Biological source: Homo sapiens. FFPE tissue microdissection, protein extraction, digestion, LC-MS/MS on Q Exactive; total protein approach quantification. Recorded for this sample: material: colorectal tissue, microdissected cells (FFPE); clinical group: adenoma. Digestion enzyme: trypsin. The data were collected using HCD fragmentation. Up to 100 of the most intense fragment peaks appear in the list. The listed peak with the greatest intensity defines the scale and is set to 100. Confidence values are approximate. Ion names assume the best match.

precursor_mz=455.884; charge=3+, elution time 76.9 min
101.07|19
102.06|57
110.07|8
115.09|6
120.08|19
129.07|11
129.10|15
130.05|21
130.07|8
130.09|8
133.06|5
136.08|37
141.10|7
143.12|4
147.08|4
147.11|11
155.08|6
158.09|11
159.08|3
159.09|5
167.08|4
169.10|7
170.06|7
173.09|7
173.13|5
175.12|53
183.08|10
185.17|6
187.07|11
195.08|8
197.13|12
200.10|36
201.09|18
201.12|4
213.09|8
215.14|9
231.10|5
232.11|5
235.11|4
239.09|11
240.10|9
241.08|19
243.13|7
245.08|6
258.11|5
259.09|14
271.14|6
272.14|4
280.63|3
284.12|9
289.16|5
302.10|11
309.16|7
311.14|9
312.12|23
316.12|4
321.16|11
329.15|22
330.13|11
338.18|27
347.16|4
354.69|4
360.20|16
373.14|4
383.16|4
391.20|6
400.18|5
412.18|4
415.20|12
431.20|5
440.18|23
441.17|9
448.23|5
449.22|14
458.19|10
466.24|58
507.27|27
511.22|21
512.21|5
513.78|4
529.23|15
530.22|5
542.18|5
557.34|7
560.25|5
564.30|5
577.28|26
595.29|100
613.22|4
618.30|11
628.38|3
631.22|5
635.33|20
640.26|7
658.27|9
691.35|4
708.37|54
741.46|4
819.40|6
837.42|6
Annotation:
m/z 175.12: y_1 +R
m/z 338.18: y_2 +Y
m/z 466.24: y_3 +Q
m/z 595.29: y_4 +E
m/z 708.37: y_5 +I
m/z 354.69: y_5²⁺
m/z 837.42: y_6 +E
m/z 259.09: b_2 +EE
m/z 330.13: b_3 +A
m/z 458.19: b_4 +Q
m/z 529.23: b_5 +A
m/z 658.27: b_6 +E
m/z 158.09: y_1-NH3
m/z 321.16: y_2-NH3
m/z 448.23: y_3-H2O
m/z 449.22: y_3-NH3
m/z 577.28: y_4-H2O
m/z 819.40: y_6-H2O
m/z 241.08: b_2-H2O
m/z 312.12: b_3-H2O
m/z 440.18: b_4-H2O
m/z 511.22: b_5-H2O
m/z 640.26: b_6-H2O
m/z 102.06: a_1
m/z 231.10: a_2
m/z 173.09: internal EA-CO
m/z 183.08: internal EA-H2O
m/z 200.10: internal AQ
m/z 201.09: internal EA
m/z 215.14: internal EI-CO
m/z 240.10: internal EQ-H2O
m/z 243.13: internal EI
m/z 258.11: internal EQ
m/z 271.14: internal AQA
m/z 311.14: internal EAQ-H2O
m/z 329.15: internal EAQ
m/z 400.18: internal EAQA
m/z 101.07: immonium Q
m/z 136.08: immonium Y
Peptide call: EEAQAEIEQYR 0.99
Mods: none | Elemental formula: C57H88N16O23 | Monoisotopic mass: 1364.6208 Da | Intensity explained: 63% | Cleavages seen: 9 of 10 | Protein match: V-type proton ATPase subunit G 1 (ATP6V1G1, O75348) | Residues: 38-48 | Measured neutral mass: 1364.630 Da | Order not fixed by the main ion series: none